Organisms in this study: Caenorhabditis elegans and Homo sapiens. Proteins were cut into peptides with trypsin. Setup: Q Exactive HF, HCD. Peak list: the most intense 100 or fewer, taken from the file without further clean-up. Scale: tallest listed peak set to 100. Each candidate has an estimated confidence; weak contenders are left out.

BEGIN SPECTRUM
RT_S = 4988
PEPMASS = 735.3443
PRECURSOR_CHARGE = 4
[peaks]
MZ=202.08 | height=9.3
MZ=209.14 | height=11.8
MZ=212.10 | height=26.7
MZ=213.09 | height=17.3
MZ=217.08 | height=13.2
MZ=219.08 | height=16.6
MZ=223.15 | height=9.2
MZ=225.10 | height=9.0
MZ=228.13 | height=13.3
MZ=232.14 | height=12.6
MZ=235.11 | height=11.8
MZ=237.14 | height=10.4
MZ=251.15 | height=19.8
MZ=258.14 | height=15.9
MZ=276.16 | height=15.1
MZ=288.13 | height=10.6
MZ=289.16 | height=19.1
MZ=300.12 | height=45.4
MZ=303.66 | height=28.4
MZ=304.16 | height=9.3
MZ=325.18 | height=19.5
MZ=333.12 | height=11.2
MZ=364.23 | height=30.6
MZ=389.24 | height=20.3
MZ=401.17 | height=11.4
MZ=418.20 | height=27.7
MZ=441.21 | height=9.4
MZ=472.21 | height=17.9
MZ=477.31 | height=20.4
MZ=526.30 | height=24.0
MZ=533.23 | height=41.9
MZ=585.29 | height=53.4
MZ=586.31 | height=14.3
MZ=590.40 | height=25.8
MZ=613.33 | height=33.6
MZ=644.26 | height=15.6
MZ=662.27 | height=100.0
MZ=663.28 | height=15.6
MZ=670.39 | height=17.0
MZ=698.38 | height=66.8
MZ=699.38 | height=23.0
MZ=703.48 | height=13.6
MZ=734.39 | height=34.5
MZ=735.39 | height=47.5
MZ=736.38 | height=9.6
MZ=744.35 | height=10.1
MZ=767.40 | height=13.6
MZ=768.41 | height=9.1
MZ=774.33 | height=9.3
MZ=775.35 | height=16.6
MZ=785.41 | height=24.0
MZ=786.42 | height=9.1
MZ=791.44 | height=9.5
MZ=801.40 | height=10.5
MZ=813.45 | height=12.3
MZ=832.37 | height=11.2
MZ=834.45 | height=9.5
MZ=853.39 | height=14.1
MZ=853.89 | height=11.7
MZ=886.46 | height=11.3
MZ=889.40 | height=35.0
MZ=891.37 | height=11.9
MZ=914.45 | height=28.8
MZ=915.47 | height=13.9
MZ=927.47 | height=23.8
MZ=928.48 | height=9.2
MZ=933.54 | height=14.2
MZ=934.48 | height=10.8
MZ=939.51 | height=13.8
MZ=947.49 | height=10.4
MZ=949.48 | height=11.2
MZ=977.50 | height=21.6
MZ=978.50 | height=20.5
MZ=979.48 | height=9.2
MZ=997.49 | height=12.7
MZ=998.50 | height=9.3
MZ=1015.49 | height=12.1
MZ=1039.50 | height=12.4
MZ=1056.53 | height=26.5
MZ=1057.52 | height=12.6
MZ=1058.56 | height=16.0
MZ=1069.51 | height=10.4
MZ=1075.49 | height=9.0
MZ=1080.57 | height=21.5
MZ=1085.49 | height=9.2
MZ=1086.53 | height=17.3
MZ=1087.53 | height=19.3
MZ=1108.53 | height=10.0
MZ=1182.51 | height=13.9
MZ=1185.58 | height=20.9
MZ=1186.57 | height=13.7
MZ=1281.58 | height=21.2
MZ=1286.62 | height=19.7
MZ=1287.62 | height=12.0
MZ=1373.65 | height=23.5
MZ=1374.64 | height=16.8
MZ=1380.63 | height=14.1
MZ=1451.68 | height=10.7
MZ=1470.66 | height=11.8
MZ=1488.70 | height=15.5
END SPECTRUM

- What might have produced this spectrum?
  ERDALLSETAFSMNSTEENSLSHLEK (98%)

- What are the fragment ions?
  258.14 = y(2)-H2O | 276.16 = y(2) | 333.12 = internal-SMN | 389.24 = y(3) | 401.17 = b(3) | 472.21 = b(4) | 526.30 = y(4) | 585.29 = b(5) | 613.33 = y(5) | 670.39 = a(6) | 698.38 = b(6) | 699.38 = b(6) isotope | 744.35 = y(13) 2+ | 767.40 = b(7)-H2O | 768.41 = b(7)-H2O isotope | 785.41 = b(7) | 813.45 = y(7) | 853.39 = y(15) 2+ | 853.89 = y(15) 2+ isotope | 886.46 = a(8) | 914.45 = b(8) | 927.47 = y(8) | 928.48 = y(8) isotope | 997.49 = b(9)-H2O | 998.50 = b(9)-H2O isotope | 1015.49 = b(9) | 1039.50 = y(9)-NH3 | 1056.53 = y(9) | 1069.51 = b(10)-NH3 | 1086.53 = b(10) | 1087.53 = b(10) isotope | 1185.58 = y(10) | 1186.57 = y(10) isotope | 1286.62 = y(11) | 1287.62 = y(11) isotope | 1373.65 = y(12) | 1451.68 = b(13) | 1470.66 = y(13)-NH3